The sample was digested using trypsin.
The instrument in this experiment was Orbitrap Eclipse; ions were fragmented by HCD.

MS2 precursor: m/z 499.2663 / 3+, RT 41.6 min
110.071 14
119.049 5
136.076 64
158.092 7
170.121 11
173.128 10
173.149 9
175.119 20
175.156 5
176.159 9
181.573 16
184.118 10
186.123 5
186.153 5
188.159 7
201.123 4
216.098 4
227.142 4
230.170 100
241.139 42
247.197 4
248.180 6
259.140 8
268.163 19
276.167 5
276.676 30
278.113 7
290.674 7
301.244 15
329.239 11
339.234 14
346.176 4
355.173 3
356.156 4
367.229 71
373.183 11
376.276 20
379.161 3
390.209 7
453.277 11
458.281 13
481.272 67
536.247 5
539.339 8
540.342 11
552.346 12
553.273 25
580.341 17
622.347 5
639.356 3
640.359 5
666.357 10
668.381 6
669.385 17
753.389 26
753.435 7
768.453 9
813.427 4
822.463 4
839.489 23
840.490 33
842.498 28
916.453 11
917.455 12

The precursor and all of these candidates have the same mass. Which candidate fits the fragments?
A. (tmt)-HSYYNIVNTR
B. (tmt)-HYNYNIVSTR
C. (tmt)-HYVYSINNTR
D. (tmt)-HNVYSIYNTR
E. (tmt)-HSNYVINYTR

Candidate D.

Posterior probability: 0.99
Annotation: 110.071 = immonium H, 136.076 = immonium Y, 158.092 = y1-NH3+, 173.128 = int SI-CO, 175.119 = y1+, 184.118 = b1++, 201.123 = int SI, 216.098 = int NT, 230.170 = cleaved tag, 241.139 = b2++, 259.140 = y2-NH3+, 276.167 = y2+, 278.113 = int YN, 290.674 = b3++, 339.234 = a1+, 367.229 = b1+, 373.183 = y3-NH3+, 379.161 = int YNT, 390.209 = y3+, 453.277 = a2+, 481.272 = b2+, 536.247 = y4-NH3+, 552.346 = a3+, 553.273 = y4+, 580.341 = b3+, 666.357 = y5+, 753.389 = y6+, 916.453 = y7+, 917.455 = y7+ isotope